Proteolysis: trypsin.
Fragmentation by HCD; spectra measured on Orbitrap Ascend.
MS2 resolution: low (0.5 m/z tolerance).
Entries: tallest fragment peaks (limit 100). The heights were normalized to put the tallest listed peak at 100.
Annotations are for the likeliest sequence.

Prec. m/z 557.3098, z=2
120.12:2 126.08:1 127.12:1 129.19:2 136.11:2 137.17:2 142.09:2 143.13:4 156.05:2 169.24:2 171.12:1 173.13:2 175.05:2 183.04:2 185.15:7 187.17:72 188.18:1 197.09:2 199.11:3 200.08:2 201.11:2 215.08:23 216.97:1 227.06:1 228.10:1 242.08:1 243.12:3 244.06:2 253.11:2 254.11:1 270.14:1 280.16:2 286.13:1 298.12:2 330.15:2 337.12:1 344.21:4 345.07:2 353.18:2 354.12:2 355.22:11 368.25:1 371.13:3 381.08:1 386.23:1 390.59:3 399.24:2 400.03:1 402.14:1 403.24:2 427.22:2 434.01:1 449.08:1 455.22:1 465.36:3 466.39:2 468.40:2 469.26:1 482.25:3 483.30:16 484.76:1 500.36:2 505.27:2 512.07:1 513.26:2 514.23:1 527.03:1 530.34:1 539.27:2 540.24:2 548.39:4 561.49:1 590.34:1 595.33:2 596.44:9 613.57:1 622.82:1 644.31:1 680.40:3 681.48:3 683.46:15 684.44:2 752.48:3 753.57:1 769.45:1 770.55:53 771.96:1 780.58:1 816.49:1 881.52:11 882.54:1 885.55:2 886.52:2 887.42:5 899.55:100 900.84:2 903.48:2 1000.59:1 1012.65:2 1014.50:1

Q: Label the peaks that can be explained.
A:
y1	185.15
y3	355.22
y4	483.30
y5	596.44
y6	683.46
y7	770.55
y8	899.55
y9	1012.65
b2	215.08
b3	344.21
y4-18	465.36
y7-18	752.48
y8-18	881.52
a2	187.17
a4	403.24
p-18^2	548.39
y6 iso1	684.44
y7-18 iso1	753.57
y8-18 iso1	882.54

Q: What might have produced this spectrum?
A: TLESSIQGLR(+10.01) 99%